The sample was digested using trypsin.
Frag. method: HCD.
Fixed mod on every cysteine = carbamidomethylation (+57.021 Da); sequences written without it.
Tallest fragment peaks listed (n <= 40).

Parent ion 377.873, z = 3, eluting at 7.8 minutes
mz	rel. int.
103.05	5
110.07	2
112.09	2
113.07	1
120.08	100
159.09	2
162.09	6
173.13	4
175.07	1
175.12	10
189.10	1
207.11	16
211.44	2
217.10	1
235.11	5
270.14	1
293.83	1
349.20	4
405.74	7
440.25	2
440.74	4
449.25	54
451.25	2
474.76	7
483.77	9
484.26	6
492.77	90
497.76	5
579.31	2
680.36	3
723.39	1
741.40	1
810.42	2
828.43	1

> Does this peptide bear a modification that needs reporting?
Nope.

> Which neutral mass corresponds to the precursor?
In daltons, 1130.597, from (m/z − 1.00728) × 3.

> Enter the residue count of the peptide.
9 residues.

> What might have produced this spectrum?
FSSLTQHRR (prob. 99%)

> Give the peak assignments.
110.07 [imm. H], 112.09 [imm. R-NH3], 120.08 [imm. F], 175.07 [int. SS], 175.12 [y1], 207.11 [a2], 217.10 [b2-H2O], 235.11 [b2], 349.20 [y5++], 405.74 [y6++], 440.25 [y7-H2O++], 440.74 [y7-NH3++], 449.25 [y7++], 451.25 [y3-NH3], 483.77 [y8-H2O++], 484.26 [y8-NH3++], 492.77 [y8++], 579.31 [y4-NH3], 680.36 [y5-NH3]

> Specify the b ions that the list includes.
b2.